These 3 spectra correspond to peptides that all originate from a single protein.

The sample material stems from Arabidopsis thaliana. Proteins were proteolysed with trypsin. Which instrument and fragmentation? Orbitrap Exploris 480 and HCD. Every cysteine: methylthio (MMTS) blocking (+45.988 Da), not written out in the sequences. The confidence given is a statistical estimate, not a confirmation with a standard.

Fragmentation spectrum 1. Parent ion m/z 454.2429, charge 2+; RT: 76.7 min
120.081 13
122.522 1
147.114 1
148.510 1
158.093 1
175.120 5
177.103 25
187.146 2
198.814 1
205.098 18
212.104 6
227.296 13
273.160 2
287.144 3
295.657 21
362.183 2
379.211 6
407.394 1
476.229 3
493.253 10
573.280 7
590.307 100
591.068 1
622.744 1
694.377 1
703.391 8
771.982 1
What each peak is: F immonium = 120.081 | y1-17 = 158.093 | y1 = 175.120 | a2 = 177.103 | b2 = 205.098 | int. PN = 212.104 | y5-17(2+) = 287.144 | y5(2+) = 295.657 | y3-17 = 362.183 | y3 = 379.211 | y4-17 = 476.229 | y4 = 493.253 | y5-17 = 573.280 | y5 = 590.307 | y6 = 703.391
Peptide call: GFIPNFGR
Assignment confidence: 0.99
Competing matches: none

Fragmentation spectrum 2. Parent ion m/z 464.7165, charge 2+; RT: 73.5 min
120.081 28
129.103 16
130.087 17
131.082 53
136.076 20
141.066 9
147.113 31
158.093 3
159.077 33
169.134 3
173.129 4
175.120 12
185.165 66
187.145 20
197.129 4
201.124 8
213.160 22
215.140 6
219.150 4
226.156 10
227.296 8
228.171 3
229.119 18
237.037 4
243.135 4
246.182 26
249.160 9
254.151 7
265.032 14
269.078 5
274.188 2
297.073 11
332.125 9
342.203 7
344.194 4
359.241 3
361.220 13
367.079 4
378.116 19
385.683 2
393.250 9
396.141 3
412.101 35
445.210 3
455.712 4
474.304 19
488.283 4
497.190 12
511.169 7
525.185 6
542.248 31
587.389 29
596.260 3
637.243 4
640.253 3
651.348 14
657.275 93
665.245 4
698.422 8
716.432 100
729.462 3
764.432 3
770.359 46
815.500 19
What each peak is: F immonium = 120.081 | y1-18 = 129.103 | y1-17 = 130.087 | a2 = 131.082 | b2-18 = 141.066 | y1 = 147.113 | b2 = 159.077 | y2-18 = 228.171 | y2 = 246.182 | b3-18 = 254.151 | int. IDC = 378.116 | y6(2+) = 385.683 | y3 = 393.250 | int. CFV = 396.141 | int. DCF = 412.101 | precursor-18(2+) = 455.712 | int. DCFV = 511.169 | int. IDCF = 525.185 | y4 = 542.248 | y5-17 = 640.253 | y5 = 657.275 | b6-18 = 665.245 | y6 = 770.359
Peptide call: GTIDCFVK
Assignment confidence: 0.99
Competing matches: none

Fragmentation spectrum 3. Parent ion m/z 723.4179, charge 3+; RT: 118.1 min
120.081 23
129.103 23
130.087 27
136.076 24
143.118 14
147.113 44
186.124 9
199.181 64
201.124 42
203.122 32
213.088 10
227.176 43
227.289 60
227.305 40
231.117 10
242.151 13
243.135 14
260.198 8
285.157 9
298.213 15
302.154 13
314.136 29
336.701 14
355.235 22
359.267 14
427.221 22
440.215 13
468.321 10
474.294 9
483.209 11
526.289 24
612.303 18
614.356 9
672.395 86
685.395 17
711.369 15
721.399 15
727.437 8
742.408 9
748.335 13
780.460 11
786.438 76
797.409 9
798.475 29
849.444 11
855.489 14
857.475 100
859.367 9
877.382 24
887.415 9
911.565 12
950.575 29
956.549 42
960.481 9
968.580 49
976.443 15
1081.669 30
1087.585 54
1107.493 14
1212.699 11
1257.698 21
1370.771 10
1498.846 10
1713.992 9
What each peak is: y1-18 = 129.103 | y1-17 = 130.087 | y1 = 147.113 | a2 = 199.181 | int. MV-28 = 203.122 | b2 = 227.176 | int. MV = 231.117 | int. LAG = 242.151 | int. VAN = 285.157 | b3 = 298.213 | int. GIM = 302.154 | int. PTD = 314.136 | y6(2+) = 336.701 | b4 = 355.235 | y3 = 359.267 | int. PTDL = 427.221 | b5 = 468.321 | y4 = 474.294 | int. PTDLV = 526.289 | y6 = 672.395 | b8 = 727.437 | b9-18 = 780.460 | y7 = 786.438 | b9 = 798.475 | y8 = 857.475 | b10 = 911.565 | b11-18 = 950.575 | y9 = 956.549 | b11 = 968.580 | b12 = 1081.669 | y10 = 1087.585 | b13 = 1212.699 | y12 = 1257.698 | y13 = 1370.771 | y15 = 1498.846
Peptide call: ILAGLTTGALGIMVANPTDLVK
Assignment confidence: 0.99
Competing matches: none

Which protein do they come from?
Mitochondrial uncoupling protein 1 (PUMP1, O81845).

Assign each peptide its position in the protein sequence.
ILAGLTTGALGIMVANPTDLVK (118-139), GTIDCFVK (251-258), GFIPNFGR (271-278).

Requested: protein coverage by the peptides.
Coverage by residue: 38 of 306 (12%).